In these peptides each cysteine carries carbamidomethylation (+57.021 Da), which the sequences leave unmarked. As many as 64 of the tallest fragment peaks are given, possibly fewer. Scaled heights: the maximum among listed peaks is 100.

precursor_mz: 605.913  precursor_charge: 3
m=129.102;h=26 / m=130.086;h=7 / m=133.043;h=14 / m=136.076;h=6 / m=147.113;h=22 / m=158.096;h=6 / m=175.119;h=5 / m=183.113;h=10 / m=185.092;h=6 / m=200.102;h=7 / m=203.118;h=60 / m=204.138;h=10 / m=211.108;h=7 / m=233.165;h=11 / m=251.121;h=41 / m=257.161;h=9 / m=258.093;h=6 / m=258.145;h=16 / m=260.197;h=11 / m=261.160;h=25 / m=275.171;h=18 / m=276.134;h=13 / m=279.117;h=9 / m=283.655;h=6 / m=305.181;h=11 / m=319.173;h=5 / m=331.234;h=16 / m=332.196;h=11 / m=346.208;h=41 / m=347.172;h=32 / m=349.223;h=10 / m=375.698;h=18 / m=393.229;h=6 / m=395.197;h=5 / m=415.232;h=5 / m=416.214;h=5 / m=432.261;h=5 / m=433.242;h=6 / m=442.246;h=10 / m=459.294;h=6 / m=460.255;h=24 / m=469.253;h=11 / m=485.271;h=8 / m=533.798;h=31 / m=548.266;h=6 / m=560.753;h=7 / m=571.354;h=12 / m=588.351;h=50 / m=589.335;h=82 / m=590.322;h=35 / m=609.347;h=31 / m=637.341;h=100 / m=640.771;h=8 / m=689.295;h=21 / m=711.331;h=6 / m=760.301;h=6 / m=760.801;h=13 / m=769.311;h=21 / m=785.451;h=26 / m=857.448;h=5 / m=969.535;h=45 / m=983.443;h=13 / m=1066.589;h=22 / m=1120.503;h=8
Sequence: FMCPCHGSQYDQTGK
How sure: firm
Elemental formula: C75H110N22O25S3
Calculated mass: 1814.7175 Da
Bonds covered: 11 of 14
From protein: plastoquinol--plastocyanin reductase (PETC, D7FL45)
Neutral mass: 1814.717 Da
Stretches of unproven order: F1-M2, G7-Q9
Marked peaks: 129.102 -> y1-H2O, 130.086 -> y1-NH3, 133.043 -> immonium C(cam), 136.076 -> immonium Y, 147.113 -> y1, 204.138 -> y2, 251.121 -> a2, 279.117 -> b2, 305.181 -> y3, 415.232 -> y4-H2O, 416.214 -> y4-NH3, 433.242 -> y4, 548.266 -> y5, 560.753 -> y10^2+, 640.771 -> y11^2+, 689.295 -> y12^2+, 711.331 -> y6, 760.301 -> y13-H2O^2+, 760.801 -> y13-NH3^2+, 769.311 -> y13^2+, 983.443 -> y9, 1120.503 -> y10

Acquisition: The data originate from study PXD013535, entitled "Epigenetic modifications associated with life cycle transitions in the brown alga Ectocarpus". Sample: Ectocarpus siliculosus. Recorded for this sample: strain: Ec32; material: histones from isolated nuclei; extract: acid-extracted histones, SDS-PAGE gel band, protease digest. Enzyme: trypsin. Instrument: Q Exactive HF-X (fragmentation by HCD).